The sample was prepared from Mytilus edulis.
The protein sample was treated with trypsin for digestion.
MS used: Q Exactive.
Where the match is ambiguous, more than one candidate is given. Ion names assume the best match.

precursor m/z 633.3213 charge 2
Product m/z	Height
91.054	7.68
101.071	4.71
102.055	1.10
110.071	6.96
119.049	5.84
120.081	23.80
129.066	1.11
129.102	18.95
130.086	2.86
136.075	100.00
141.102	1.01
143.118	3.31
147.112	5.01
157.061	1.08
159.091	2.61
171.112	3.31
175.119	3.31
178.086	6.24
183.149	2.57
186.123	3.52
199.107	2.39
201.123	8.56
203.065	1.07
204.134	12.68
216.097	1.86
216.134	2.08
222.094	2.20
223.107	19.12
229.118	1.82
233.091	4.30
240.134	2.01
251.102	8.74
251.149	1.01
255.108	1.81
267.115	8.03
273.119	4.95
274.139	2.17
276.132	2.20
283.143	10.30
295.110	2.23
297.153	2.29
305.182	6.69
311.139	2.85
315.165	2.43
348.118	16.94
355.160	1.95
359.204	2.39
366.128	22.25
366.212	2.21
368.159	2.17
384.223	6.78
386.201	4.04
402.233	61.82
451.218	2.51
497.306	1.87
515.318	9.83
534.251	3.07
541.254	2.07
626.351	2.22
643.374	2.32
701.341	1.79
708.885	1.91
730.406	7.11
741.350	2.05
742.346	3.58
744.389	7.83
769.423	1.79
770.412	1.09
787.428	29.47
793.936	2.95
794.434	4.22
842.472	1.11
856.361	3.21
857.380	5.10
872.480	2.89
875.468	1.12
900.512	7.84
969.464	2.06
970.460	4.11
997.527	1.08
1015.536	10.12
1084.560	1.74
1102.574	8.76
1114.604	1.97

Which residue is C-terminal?
Lysine, K.

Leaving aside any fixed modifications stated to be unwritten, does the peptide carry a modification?
No.

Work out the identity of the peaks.
- 147.112: y1+ +K
- 204.134: y2+ +G
- 305.182: y3+ +T
- 402.233: y4+ +P
- 515.318: y5+ +L
- 643.374: y6+ +Q
- 730.406: y7+ +S
- 787.428: y8+ +G
- 900.512: y9+ +L
- 1015.536: y10+ +D
- 1102.574: y11+ +S
- 251.102: b2+ +YS
- 366.128: b3+ +D
- 129.102: y1-H2O+
- 130.086: y1-NH3+
- 186.123: y2-H2O+
- 384.223: y4-H2O+
- 497.306: y5-H2O+
- 626.351: y6-NH3+
- 769.423: y8-H2O+
- 997.527: y10-H2O+
- 1084.560: y11-H2O+
- 233.091: b2-H2O+
- 348.118: b3-H2O+
- 223.107: a2+
- 143.118: internal-LG-CO
- 171.112: internal-LG
- 199.107: internal-PT
- 201.123: internal-DL-CO
- 203.065: internal-SD
- 216.097: internal-SQ
- 229.118: internal-DL
- 255.108: internal-GSQ-H2O
- 273.119: internal-GSQ
- 386.201: internal-LGSQ
- 101.071: imm. Q
- 136.075: imm. Y

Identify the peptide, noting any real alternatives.
YSDLGSQLPTGK
Certainty: very strong
Competing matches: none

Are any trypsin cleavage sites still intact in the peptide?
No missed sites.

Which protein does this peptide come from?
Uncharacterized protein (MEDL_66668, A0A8S3VEZ7), residues 134 to 145.